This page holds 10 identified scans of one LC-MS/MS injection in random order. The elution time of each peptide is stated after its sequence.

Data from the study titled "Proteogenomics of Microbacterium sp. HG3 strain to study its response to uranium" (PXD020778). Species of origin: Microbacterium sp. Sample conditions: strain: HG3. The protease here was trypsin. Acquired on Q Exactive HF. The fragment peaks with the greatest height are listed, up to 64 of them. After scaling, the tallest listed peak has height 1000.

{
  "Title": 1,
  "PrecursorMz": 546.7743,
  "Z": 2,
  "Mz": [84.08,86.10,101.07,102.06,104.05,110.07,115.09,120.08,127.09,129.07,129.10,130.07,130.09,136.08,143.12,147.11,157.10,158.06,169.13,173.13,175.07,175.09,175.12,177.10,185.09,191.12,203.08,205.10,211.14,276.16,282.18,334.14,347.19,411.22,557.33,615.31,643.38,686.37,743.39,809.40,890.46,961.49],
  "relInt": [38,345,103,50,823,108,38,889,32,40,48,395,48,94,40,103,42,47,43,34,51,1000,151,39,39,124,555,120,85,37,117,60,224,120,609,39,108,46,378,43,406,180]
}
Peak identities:
m/z 84.08: K-NH3 immonium
m/z 86.10: L/I immonium
m/z 102.06: E immonium
m/z 104.05: M immonium
m/z 120.08: F immonium
m/z 129.10: y1-H2O+
m/z 130.09: y1-NH3+
m/z 147.11: y1+
m/z 175.09: a2+
m/z 177.10: internal FG-CO
m/z 203.08: b2+
m/z 205.10: internal FG
m/z 211.14: internal PL
m/z 276.16: y2+
m/z 282.18: internal PLA
m/z 334.14: internal FGE
m/z 347.19: y3+
m/z 411.22: internal EPLA
m/z 557.33: y5+
m/z 686.37: y6+
m/z 743.39: y7+
m/z 890.46: y8+
m/z 961.49: y9+
Assignment: MAFGEPLAEK
Probability correct: 99%
tR = 47.6 min

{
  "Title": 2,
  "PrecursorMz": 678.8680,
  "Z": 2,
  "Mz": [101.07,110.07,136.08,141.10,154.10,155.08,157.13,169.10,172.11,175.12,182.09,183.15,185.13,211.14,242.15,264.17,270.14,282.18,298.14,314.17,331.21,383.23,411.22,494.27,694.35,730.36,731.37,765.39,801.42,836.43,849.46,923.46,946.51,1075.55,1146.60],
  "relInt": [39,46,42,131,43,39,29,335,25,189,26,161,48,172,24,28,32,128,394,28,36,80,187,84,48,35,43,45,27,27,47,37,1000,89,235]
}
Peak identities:
m/z 101.07: Q immonium
m/z 136.08: Y immonium
m/z 141.10: internal PA-CO
m/z 155.08: internal PG
m/z 169.10: internal PA
m/z 175.12: y1+
m/z 183.15: a2+
m/z 211.14: b2+
m/z 242.15: internal QI
m/z 264.17: b3-H2O+
m/z 282.18: b3+
m/z 298.14: internal PAE
m/z 331.21: y3+
m/z 383.23: a4+
m/z 411.22: b4+
m/z 494.27: y4+
m/z 849.46: y8+
m/z 946.51: y9+
m/z 1075.55: y10+
m/z 1146.60: y11+
Assignment: LPAEPGGQIYGVR
Probability correct: 99%
tR = 45.9 min

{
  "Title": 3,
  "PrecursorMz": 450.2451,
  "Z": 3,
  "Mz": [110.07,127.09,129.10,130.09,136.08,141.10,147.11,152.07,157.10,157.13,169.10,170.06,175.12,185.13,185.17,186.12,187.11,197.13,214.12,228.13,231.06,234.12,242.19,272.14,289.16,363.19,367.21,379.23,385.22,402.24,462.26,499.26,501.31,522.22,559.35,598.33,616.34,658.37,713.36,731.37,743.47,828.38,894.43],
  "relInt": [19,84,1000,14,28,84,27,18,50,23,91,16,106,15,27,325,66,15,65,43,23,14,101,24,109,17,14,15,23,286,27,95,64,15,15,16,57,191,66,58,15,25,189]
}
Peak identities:
m/z 136.08: Y immonium
m/z 175.12: y1+
m/z 186.12: a2+
m/z 214.12: b2+
m/z 272.14: y2-NH3+
m/z 289.16: y2+
m/z 385.22: y3-NH3+
m/z 402.24: y3+
m/z 501.31: y4+
m/z 522.22: internal KYDD
m/z 598.33: y5-H2O+
m/z 616.34: y5+
m/z 713.36: y6-H2O+
m/z 731.37: y6+
m/z 894.43: y7+
Assignment: NVLKYDDVLNR
Probability correct: 99%
tR = 41.6 min

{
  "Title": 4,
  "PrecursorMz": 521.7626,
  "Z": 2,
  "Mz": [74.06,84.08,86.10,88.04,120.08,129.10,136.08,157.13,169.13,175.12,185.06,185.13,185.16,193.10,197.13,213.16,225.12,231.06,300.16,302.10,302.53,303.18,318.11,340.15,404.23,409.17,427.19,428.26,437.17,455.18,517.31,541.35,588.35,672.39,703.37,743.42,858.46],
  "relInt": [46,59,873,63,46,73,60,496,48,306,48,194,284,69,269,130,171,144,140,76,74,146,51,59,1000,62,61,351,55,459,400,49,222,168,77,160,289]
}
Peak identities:
m/z 74.06: T immonium
m/z 86.10: L/I immonium
m/z 88.04: D immonium
m/z 175.12: y1+
m/z 197.13: a2+
m/z 225.12: b2+
m/z 231.06: internal DD
m/z 303.18: y2+
m/z 340.15: b3+
m/z 404.23: y3+
m/z 427.19: a4+
m/z 437.17: b4-H2O+
m/z 455.18: b4+
m/z 517.31: y4+
m/z 588.35: y5+
m/z 703.37: y6+
Assignment: [-17.0265]-QLDDAITQR
Probability correct: 99%
Probably co-isolated: AIDAMIPVGR (2+, m/z 521.79): b2+ 185.13, b3+ 300.16, y4+ 428.26, y5+ 541.35, y6+ 672.39, y7+ 743.42, y8+ 858.46
tR = 56.8 min

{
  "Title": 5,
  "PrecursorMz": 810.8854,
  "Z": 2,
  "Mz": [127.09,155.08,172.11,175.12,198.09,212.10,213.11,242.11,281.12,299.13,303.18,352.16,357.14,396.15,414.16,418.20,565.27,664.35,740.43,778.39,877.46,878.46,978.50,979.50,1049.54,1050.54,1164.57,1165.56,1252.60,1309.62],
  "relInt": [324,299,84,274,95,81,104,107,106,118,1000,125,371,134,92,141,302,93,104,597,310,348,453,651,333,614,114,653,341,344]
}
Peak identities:
m/z 127.09: internal GP-CO
m/z 155.08: internal GP
m/z 175.12: y1+
m/z 198.09: b3-H2O+
m/z 212.10: internal GPG
m/z 242.11: internal SGP
m/z 299.13: internal SGPG
m/z 303.18: y3+
m/z 352.16: b5-H2O+
m/z 357.14: internal PGSD
m/z 418.20: y4+
m/z 565.27: y5+
m/z 664.35: y6+
m/z 778.39: y7+
m/z 877.46: y8+
m/z 878.46: y8+ isotope
m/z 978.50: y9+
m/z 1049.54: y10+
m/z 1164.57: y11+
Assignment: ASGPGSDATVNVFDGAR
Probability correct: 99%
tR = 49.2 min

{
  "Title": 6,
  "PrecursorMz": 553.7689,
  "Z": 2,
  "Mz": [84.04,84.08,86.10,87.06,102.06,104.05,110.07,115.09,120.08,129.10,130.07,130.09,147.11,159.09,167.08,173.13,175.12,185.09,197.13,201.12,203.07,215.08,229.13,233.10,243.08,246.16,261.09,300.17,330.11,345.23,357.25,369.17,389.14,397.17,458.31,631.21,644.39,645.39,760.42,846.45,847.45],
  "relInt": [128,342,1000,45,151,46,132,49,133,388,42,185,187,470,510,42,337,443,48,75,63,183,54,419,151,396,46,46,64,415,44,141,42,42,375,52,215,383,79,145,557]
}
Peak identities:
m/z 84.04: E-H2O immonium
m/z 86.10: L/I immonium
m/z 102.06: a1+
m/z 104.05: M immonium
m/z 159.09: W immonium
m/z 175.12: y1+
m/z 203.07: internal SD
m/z 229.13: y2-NH3+
m/z 233.10: a2+
m/z 243.08: b2-H2O+
m/z 246.16: y2+
m/z 261.09: b2+
m/z 300.17: internal WL
m/z 330.11: b3-H2O+
m/z 345.23: y3+
m/z 458.31: y4+
m/z 631.21: b5-H2O+
m/z 644.39: y5+
m/z 846.45: y7+
Assignment: EMSDWLVAR
Probability correct: 99%
tR = 66.9 min

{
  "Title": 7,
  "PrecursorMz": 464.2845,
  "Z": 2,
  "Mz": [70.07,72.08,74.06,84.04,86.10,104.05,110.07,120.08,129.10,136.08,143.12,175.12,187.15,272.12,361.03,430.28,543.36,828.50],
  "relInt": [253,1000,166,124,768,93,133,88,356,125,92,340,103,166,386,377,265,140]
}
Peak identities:
m/z 72.08: V immonium
m/z 86.10: L/I immonium
m/z 129.10: a2+
m/z 175.12: y1+
m/z 272.12: b3+
m/z 430.28: y4+
m/z 543.36: y5+
m/z 828.50: y8+
Assignment: VGDLLAIAR
Probability correct: 99%
tR = 59.0 min

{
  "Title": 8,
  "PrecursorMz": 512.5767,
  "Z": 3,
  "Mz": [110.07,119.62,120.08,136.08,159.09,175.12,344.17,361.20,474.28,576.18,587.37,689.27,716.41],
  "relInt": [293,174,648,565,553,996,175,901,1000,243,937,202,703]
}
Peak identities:
m/z 110.07: H immonium
m/z 136.08: Y immonium
m/z 159.09: W immonium
m/z 175.12: y1+
m/z 344.17: y2-NH3+
m/z 361.20: y2+
m/z 474.28: y3+
m/z 576.18: b4+
m/z 587.37: y4+
m/z 689.27: b5+
m/z 716.41: y5+
Assignment: YDHC[+57.0215]LMELLWR
Probability correct: 99%
tR = 86.5 min

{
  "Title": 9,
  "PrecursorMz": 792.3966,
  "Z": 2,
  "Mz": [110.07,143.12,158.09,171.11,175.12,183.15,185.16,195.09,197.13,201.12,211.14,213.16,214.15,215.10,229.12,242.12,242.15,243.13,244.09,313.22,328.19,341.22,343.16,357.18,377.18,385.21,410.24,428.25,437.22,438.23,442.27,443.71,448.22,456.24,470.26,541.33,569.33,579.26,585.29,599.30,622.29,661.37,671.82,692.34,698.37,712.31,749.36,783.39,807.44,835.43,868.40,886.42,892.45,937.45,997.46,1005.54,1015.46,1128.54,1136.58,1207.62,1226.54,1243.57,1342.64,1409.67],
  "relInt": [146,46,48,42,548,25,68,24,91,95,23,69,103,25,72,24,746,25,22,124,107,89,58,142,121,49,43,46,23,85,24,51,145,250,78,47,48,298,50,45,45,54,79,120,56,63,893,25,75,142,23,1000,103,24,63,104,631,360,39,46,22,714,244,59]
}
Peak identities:
m/z 110.07: H immonium
m/z 143.12: internal GI-CO
m/z 158.09: y1-NH3+
m/z 171.11: internal GI
m/z 175.12: y1+
m/z 185.16: internal IV-CO
m/z 195.09: internal HG
m/z 201.12: internal DL-CO
m/z 213.16: internal IV
m/z 214.15: a3+
m/z 215.10: internal VD
m/z 229.12: internal DL
m/z 242.15: b3+
m/z 243.13: internal LE
m/z 313.22: a4+
m/z 328.19: internal IVD
m/z 341.22: b4+
m/z 377.18: y3+
m/z 385.21: internal GIVD
m/z 428.25: a5+
m/z 437.22: internal LEHG
m/z 438.23: b5-H2O+
m/z 443.71: y8++
m/z 448.22: y4+
m/z 456.24: b5+
m/z 541.33: a6+
m/z 569.33: b6+
m/z 579.26: y5+
m/z 622.29: y11++
m/z 671.82: y12++
m/z 692.34: y6+
m/z 698.37: b7+
m/z 749.36: y7+
m/z 783.39: prec-H2O++
m/z 835.43: b8+
m/z 868.40: y8-H2O+
m/z 886.42: y8+
m/z 892.45: b9+
m/z 997.46: y9-H2O+
m/z 1005.54: b10+
m/z 1015.46: y9+
m/z 1128.54: y10+
m/z 1136.58: b11+
m/z 1207.62: b12+
m/z 1226.54: y11-NH3+
m/z 1243.57: y11+
m/z 1342.64: y12+
m/z 1409.67: b14+
Assignment: AGIVDLEHGIMASDR
Probability correct: 99%
tR = 65.8 min

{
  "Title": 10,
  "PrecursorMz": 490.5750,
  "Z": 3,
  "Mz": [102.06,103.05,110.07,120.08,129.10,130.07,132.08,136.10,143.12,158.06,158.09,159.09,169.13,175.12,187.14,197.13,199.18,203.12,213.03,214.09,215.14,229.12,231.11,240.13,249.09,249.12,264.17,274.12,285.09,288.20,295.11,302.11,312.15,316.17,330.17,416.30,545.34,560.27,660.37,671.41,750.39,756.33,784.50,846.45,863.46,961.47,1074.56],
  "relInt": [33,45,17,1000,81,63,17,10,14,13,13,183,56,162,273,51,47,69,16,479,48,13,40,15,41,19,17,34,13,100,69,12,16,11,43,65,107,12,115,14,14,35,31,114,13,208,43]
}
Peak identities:
m/z 102.06: E immonium
m/z 120.08: F immonium
m/z 158.09: y1-NH3+
m/z 159.09: W immonium
m/z 175.12: y1+
m/z 187.14: internal TL-CO
m/z 197.13: internal TL-H2O
m/z 215.14: internal TL
m/z 229.12: internal LD
m/z 231.11: b2-CH4SO+
m/z 249.09: internal M[+15.9949]T
m/z 264.17: y4-H2O++
m/z 274.12: internal DW-CO
m/z 288.20: y2+
m/z 295.11: b2+
m/z 302.11: internal DW
m/z 312.15: internal TLD-H2O
m/z 330.17: internal TLD
m/z 416.30: y3+
m/z 545.34: y4+
m/z 560.27: b5-CH4SO+
m/z 660.37: y5+
m/z 846.45: y6+
m/z 961.47: y7+
m/z 1074.56: y8+
Assignment: FM[+15.9949]TLDWDEKIR
Probability correct: 99%
tR = 55.5 min